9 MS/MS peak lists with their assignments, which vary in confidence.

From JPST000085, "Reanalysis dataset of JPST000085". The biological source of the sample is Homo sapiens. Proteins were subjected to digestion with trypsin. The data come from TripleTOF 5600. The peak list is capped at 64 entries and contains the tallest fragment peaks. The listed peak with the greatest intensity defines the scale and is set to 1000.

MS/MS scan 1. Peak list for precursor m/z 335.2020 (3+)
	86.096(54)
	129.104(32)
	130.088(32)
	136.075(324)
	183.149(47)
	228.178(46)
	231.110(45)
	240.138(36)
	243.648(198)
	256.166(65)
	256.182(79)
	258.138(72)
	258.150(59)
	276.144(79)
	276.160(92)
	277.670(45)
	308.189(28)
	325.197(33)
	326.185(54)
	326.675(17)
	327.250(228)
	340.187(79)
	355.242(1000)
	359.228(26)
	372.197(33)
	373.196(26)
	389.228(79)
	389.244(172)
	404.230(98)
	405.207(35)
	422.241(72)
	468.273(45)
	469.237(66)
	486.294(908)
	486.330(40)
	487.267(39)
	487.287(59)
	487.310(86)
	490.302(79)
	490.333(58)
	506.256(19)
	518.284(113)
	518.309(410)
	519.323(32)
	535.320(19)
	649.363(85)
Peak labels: 355.242 is b3 | 486.294 is y4 | 518.309 is b4 | 136.075 is imm Y | 327.250 is a3 | 243.648 is y4^2 | 389.244 is y3 | 276.160 is y2 | 649.363 is y5 | 256.182 is b2 | 340.187 is int(PLE) | 258.150 is y2-18 | 86.096 is imm L/I | 228.178 is a2 | 468.273 is y4-18 | 129.104 is y1-18 | 130.088 is y1-17 | 308.189 is b5^2
Rank 1: RVVYPLEK (0.98)

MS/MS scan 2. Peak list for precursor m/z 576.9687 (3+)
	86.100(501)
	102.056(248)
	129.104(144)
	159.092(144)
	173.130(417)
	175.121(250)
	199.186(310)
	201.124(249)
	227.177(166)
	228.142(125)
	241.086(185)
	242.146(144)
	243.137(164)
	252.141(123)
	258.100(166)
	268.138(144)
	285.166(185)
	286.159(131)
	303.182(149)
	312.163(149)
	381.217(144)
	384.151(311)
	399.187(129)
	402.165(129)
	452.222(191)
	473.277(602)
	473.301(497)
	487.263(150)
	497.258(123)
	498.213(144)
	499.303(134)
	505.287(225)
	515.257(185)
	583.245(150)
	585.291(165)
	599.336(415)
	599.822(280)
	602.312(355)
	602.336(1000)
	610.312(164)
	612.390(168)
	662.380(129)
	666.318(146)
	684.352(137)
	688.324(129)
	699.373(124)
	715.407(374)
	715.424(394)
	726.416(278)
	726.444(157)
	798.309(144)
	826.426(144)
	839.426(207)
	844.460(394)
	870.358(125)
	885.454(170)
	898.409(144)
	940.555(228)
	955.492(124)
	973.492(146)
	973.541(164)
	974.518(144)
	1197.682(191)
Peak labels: 602.336 is y5 | 473.277 is y4 | 86.100 is imm L/I | 844.460 is y7 | 715.407 is y6 | 384.151 is b4-18 | 175.121 is y1 | 102.056 is a1 | 515.257 is b5 | 885.454 is b8 | 585.291 is y5-17 | 610.312 is b6-18 | 487.263 is y8^2 | 303.182 is y2 | 973.492 is y8 | 498.213 is b5-17 | 826.426 is y7-18 | 684.352 is y12-17^2 | 286.159 is y2-17 | 402.165 is b4 | 955.492 is y8-18
Rank 1: ETNGLLQEELEGLQR (0.90)

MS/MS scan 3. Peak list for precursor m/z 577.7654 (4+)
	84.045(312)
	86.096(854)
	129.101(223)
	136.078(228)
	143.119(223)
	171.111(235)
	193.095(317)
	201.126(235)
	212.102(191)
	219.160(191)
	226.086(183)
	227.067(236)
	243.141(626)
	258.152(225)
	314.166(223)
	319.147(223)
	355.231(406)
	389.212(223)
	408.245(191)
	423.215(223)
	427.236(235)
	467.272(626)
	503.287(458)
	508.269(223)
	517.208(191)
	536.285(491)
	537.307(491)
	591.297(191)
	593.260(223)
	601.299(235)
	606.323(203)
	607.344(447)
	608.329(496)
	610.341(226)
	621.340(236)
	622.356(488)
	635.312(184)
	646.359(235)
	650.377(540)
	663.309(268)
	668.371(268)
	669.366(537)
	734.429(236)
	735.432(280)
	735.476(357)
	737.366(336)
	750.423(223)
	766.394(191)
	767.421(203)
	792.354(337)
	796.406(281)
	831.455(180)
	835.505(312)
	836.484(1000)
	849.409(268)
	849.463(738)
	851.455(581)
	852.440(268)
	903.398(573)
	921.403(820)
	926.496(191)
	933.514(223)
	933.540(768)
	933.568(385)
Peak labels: 86.096 is imm L/I | 921.403 is y8 | 243.141 is y5-18^2 | 903.398 is y8-18 | 503.287 is y5 | 792.354 is y7 | 84.045 is imm E-18 | 663.309 is y6 | 129.101 is y1-18
Rank 1: MAEDEAETIGNLIEEC(+57.02)GGLEK (0.60)

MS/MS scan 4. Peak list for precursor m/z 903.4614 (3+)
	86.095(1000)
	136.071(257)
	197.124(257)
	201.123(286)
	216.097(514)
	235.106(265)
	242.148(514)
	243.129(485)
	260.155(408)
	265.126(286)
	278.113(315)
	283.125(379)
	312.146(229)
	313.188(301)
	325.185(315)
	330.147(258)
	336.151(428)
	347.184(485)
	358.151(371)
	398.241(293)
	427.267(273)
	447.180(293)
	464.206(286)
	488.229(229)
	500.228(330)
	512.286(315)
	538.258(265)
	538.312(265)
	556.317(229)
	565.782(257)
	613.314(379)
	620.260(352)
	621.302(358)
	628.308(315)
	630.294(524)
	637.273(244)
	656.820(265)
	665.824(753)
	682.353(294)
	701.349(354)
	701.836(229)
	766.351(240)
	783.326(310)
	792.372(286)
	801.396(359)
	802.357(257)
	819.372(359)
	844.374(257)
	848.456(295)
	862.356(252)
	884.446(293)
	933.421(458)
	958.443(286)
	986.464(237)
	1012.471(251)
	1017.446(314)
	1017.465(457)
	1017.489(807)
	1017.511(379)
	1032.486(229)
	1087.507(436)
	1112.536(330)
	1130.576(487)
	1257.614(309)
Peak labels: 86.095 is imm L/I | 1017.489 is b11 | 216.097 is int(GTG) | 1130.576 is b12 | 313.188 is int(IAQ) | 682.353 is b8-18 | 884.446 is b10-18 | 398.241 is b4 | 556.317 is b6
Rank 1: VVAQGTGSTTDLEAALSIAQTYALSQL (0.60)

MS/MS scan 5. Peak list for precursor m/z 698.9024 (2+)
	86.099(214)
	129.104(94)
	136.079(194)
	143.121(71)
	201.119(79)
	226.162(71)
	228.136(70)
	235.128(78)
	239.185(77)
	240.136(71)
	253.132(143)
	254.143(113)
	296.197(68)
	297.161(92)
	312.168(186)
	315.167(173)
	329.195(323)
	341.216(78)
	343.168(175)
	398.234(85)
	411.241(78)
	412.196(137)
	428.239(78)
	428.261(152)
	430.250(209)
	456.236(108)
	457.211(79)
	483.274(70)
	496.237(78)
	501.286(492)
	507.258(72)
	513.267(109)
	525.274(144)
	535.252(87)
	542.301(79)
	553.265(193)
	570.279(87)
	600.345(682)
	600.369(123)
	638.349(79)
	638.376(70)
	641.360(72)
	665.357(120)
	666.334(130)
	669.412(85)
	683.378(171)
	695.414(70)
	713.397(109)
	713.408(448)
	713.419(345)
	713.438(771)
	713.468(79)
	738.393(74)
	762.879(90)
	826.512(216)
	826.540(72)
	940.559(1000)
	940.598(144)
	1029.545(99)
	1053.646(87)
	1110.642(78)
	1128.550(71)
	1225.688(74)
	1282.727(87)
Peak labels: 329.195 is y3 | 86.099 is imm L/I | 312.168 is y3-17 | 315.167 is b3 | 428.261 is y4 | 297.161 is b3-18 | 411.241 is y4-17 | 428.239 is y8-17^2 | 228.136 is b2
Rank 1: LNSPLSLPFVPGR (0.90)

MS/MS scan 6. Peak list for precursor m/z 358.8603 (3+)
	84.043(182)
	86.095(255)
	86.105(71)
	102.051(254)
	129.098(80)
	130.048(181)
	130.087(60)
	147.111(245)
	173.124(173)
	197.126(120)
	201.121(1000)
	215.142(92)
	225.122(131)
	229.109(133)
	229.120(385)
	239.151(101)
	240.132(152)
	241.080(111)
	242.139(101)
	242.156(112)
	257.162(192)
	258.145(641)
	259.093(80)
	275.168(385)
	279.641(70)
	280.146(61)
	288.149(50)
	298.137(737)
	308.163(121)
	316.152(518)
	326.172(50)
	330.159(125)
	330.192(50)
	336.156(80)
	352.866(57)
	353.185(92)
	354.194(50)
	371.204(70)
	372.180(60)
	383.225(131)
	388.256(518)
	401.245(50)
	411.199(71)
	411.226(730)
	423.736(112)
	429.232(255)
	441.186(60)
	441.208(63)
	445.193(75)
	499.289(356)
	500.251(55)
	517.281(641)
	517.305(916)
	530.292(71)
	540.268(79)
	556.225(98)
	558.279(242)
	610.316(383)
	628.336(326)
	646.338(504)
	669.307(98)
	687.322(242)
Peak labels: 201.121 is a2 | 517.305 is y4 | 298.137 is b3-18 | 411.226 is b4-18 | 258.145 is y2-17 | 316.152 is b3 | 388.256 is y3 | 646.338 is y5 | 229.120 is b2 | 275.168 is y2 | 499.289 is y4-18 | 628.336 is y5-18 | 86.095 is imm L/I | 429.232 is b4 | 147.111 is y1 | 558.279 is b5 | 687.322 is b6 | 257.162 is y2-18 | 84.043 is imm E-18 | 423.736 is y7^2 | 669.307 is b6-18 | 353.185 is prec-17^3 | 259.093 is int(EE) | 540.268 is b5-18 | 371.204 is y6-18^2 | 372.180 is int(LEE) | 130.087 is y1-17
Rank 1: DLSLEEIQK (0.99)

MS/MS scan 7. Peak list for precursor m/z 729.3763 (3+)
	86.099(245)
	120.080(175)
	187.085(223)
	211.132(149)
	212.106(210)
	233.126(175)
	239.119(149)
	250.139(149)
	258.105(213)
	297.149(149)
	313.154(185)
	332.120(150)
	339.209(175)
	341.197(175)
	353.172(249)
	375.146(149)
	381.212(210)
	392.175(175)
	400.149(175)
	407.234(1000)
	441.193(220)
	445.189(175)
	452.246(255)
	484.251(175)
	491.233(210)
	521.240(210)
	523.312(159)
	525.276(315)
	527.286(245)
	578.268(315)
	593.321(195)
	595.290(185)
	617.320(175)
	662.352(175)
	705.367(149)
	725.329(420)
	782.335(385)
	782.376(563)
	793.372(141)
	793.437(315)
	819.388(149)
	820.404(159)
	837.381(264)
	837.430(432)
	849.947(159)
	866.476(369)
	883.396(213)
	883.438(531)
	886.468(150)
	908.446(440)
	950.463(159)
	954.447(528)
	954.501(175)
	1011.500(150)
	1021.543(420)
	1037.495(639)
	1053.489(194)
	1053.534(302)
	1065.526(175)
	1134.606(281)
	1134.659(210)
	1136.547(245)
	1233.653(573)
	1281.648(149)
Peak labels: 407.234 is y3 | 1037.495 is y8 | 908.446 is y7 | 866.476 is b8 | 793.437 is y6 | 452.246 is b4-18 | 86.099 is imm L/I | 527.286 is b5 | 1136.547 is y9 | 258.105 is b2 | 593.321 is y4 | 617.320 is y10^2
Rank 1: EQIVGPLESPVEDSLWPYK (0.99)

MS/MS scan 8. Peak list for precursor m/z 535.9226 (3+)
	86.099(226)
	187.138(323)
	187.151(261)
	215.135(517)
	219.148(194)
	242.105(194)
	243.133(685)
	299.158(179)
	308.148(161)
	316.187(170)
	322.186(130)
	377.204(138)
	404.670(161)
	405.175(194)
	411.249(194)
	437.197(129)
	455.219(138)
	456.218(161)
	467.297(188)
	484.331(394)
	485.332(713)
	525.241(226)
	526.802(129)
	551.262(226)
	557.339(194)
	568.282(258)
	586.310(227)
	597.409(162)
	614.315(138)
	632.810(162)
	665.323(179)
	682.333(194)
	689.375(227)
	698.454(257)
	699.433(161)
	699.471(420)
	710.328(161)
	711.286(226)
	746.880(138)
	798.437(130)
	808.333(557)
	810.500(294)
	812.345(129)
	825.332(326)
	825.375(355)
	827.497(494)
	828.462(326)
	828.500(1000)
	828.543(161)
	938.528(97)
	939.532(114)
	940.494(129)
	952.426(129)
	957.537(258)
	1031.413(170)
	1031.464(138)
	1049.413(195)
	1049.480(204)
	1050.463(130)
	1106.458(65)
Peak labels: 808.333 is y6 | 215.135 is b2 | 86.099 is imm L/I | 551.262 is y4 | 711.286 is y5 | 557.339 is b5 | 316.187 is b3 | 404.670 is y6^2 | 322.186 is y2 | 798.437 is b8
Rank 1: TITLQPGSPC(+57.02)NDFR (0.99)

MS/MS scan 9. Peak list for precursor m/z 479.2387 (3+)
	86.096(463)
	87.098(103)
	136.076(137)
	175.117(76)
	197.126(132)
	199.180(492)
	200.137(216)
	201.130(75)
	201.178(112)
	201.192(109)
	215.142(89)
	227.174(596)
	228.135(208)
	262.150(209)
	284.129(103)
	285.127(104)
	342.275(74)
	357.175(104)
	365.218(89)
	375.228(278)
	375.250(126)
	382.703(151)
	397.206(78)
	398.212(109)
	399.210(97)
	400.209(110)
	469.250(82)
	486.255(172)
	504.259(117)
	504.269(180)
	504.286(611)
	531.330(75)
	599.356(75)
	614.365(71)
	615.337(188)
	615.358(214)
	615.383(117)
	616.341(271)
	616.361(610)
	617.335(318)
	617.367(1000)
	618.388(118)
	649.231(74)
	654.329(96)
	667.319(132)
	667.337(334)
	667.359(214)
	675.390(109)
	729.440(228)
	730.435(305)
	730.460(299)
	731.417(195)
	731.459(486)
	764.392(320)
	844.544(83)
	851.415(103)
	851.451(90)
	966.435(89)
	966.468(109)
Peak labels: 504.286 is y4 | 86.096 is imm L/I | 667.337 is y5 | 764.392 is y6 | 375.228 is y3 | 200.137 is a2 | 262.150 is y2 | 228.135 is b2 | 382.703 is y6^2 | 136.076 is imm Y | 966.468 is y8 | 357.175 is b3 | 851.415 is y7 | 175.117 is y1
Rank 1: NIEIDSPYEISR (0.99)